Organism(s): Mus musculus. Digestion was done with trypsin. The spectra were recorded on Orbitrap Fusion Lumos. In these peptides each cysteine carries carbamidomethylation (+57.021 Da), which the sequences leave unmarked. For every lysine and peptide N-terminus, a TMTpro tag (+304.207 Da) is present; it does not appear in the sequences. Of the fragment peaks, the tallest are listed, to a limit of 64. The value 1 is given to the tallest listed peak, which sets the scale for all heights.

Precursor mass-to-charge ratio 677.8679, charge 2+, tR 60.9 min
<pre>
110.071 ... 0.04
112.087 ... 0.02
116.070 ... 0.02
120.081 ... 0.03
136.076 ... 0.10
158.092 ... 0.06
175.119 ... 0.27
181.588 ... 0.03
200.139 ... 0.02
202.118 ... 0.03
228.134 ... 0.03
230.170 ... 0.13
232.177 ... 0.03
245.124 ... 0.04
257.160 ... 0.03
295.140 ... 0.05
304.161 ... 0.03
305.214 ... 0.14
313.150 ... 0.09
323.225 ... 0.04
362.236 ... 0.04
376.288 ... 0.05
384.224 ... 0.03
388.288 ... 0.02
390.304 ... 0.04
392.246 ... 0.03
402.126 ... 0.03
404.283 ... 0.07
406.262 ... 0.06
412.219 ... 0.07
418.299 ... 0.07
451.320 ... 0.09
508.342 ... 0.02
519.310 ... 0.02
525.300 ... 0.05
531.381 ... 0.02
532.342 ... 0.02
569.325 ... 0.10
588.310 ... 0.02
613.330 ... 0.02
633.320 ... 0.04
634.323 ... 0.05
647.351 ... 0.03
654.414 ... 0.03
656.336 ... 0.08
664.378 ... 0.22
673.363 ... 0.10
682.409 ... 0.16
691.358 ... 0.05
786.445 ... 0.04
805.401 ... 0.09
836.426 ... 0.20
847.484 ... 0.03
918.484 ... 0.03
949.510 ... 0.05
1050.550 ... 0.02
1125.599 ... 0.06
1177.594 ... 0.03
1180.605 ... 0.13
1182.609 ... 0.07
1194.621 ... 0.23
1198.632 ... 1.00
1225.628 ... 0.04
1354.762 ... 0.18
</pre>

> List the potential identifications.
VDGDNIYVR (99%)

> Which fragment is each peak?
112.087,immonium R-NH3
136.076,immonium Y
158.092,y1-NH3
175.119,y1
257.160,y2-NH3
305.214,intact tag
376.288,a1
402.126,int DGDN
404.283,b1
519.310,b2
647.351,y5-NH3
664.378,y5
691.358,b4
805.401,b5
836.426,y7
918.484,b6
Apparently also in the isolation window: TYLPSQVSR [z=2] - b2 569.325, y6 673.363, b3 682.409, y7 786.445, y8 949.510